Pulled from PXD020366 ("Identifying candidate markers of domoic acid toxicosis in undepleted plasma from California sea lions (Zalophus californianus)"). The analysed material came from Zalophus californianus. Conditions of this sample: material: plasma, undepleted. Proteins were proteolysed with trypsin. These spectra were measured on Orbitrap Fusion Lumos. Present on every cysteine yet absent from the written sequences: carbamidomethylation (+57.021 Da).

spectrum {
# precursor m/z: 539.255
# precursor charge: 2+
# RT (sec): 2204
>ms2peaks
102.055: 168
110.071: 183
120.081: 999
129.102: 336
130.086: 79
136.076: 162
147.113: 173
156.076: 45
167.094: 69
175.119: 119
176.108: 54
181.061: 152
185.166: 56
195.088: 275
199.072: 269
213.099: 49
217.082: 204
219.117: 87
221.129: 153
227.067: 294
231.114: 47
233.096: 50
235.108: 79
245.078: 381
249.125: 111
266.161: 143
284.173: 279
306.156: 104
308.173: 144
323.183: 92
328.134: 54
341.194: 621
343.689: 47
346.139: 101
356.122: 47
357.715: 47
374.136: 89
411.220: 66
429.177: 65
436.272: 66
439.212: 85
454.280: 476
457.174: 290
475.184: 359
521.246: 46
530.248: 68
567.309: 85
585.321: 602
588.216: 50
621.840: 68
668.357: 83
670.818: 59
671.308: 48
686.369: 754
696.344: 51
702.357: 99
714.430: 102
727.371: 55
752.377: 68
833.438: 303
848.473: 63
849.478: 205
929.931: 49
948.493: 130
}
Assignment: EDFTMIGHK
Match probability: 99%
Mods: none; Theoretical neutral mass: 1076.4961 Da; Explained intensity: 72%; Bond coverage: 7 of 8; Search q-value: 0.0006; Neutral mass: 1076.495 Da
Matched peaks: y(1)+ = 147.113, y(2)+ = 284.173, y(3)+ = 341.194, y(4)+ = 454.280, y(5)+ = 585.321, y(6)+ = 686.369, y(6)++ = 343.689, y(7)+ = 833.438, b(2)+ = 245.078, y(1)-H2O+ = 129.102, y(1)-NH3+ = 130.086, y(2)-H2O+ = 266.161, y(3)-H2O+ = 323.183, y(4)-H2O+ = 436.272, y(6)-H2O+ = 668.357, b(2)-H2O+ = 227.067, b(3)-H2O+ = 374.136, b(4)-H2O+ = 475.184, a(1)+ = 102.055, a(2)+ = 217.082, parent-H2O++ = 530.248, int. GH-CO = 167.094, int. GH = 195.088, int. FT-CO = 221.129, int. FT-H2O = 231.114, int. TM = 233.096, int. FT = 249.125, int. IGH = 308.173, int. MIGH = 439.212, Imm-H = 110.071, Imm-F = 120.081